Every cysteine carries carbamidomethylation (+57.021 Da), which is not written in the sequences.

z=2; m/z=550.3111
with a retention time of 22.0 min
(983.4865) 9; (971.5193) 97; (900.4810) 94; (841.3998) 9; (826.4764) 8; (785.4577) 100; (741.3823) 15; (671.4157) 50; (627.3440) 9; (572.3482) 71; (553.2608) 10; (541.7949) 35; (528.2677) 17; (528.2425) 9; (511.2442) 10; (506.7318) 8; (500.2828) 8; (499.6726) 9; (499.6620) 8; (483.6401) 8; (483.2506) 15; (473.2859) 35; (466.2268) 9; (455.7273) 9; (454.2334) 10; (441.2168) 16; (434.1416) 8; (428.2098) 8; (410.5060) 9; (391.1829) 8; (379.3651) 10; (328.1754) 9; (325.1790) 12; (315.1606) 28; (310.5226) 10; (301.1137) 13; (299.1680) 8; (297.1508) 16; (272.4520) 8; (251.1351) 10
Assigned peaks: y_4 473.2859, y_5 572.3482, y_6 671.4157, y_7 785.4577, y_8 900.4810, y_9 971.5193, b_3 315.1606, b_5 528.2677, b_6 627.3440, b_7 741.3823, b_3-H2O 297.1508, b_5-NH3 511.2442, a_5 500.2828, p-NH3²⁺ 541.7949, internal NIA 299.1680, internal ADN 301.1137, internal DNVV 428.2098
Best match: KADNVVNIAR (very strong)
Modified residues: none
Chemical formula: C46H82N16O15
Monoisotopic mass: 1098.6146 Da
Error: -6.3 ppm
Cleavages seen: 7 of 9
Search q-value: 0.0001
Organism: Homo sapiens

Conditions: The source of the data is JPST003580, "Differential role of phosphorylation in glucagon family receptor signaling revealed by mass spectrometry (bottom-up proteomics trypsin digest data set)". The sample was taken from Homo sapiens. Experimental condition: strain: FreeStyle 293-F; material: cells; treatment: vehicle (DMSO); time: 10 min. The peptides result from digestion with trypsin.